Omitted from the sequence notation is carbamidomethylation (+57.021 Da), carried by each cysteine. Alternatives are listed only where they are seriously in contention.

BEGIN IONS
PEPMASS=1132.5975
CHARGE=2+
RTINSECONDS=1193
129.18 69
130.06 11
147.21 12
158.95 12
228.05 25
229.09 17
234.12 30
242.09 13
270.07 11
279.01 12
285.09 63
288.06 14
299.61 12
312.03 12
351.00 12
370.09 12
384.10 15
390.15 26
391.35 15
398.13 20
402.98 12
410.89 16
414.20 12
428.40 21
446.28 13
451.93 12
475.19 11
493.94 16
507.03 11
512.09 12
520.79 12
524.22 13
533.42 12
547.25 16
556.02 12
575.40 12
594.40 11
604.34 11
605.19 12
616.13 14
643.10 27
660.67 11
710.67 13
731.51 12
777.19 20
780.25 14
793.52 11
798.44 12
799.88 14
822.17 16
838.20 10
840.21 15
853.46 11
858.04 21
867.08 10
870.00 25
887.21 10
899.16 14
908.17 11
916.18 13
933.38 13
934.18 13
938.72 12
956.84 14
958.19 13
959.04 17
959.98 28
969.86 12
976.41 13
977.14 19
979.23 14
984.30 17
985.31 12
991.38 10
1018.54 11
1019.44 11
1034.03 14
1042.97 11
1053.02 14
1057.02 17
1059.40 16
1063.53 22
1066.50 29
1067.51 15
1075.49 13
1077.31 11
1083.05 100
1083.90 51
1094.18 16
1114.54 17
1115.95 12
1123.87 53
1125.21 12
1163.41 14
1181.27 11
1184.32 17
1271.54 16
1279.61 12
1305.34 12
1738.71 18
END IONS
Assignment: NIGLKPIEQPLQQSASNPDSK
Match probability: 99%
Mods: none | Bonds covered: 9 of 20 | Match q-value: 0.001 | Measured neutral mass: 2263.180 Da
Fragment matches: 129.18 is y1-H2O, 228.05 is b2, 234.12 is y2, 285.09 is b3, 370.09 is a4, 398.13 is b4, 446.28 is y4, 870.00 is y16++, 933.38 is y9, 976.41 is b9-NH3, 1075.49 is y20++, 1123.87 is prec-H2O++, 1271.54 is y12, 1738.71 is y16

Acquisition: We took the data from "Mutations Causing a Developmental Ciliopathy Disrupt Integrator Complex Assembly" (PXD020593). The study covers Drosophila melanogaster and Homo sapiens. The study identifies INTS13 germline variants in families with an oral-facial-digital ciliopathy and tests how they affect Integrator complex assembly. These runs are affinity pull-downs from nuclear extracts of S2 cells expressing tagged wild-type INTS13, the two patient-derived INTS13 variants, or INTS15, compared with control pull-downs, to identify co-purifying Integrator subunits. Digestion protease: trypsin. Instrument for these spectra: Orbitrap Fusion. Fragments were measured at unit resolution, so match them within 0.5 m/z.